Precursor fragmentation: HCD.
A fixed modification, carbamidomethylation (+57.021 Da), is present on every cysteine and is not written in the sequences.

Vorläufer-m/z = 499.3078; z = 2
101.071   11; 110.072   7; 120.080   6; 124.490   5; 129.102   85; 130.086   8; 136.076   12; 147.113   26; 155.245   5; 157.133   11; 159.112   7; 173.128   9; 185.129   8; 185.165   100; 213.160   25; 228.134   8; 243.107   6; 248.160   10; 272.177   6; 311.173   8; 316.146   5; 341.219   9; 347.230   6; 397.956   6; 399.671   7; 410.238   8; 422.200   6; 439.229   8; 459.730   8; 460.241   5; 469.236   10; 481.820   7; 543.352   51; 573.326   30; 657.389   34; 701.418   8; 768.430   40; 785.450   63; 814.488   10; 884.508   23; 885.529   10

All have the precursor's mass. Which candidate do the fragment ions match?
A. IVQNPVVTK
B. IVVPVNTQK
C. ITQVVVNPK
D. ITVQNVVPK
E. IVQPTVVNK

A - IVQNPVVTK. Matched b and y ions by option: 10 for A, 4 for B, 2 for C, 2 for D and 6 for E.

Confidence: 0.99
Peak annotations:
y1	147.113
y2	248.160
y3	347.230
y5	543.352
y5++	272.177
y6	657.389
y7	785.450
y8	884.508
b2	213.160
b3	341.219
y1-H2O	129.102
y1-NH3	130.086
y7-NH3	768.430
a2	185.165
internal VQ	228.134
internal QN	243.107
internal NPV	311.173
internal NPVV	410.238
internal VQNP	439.229
imm(Q)	101.071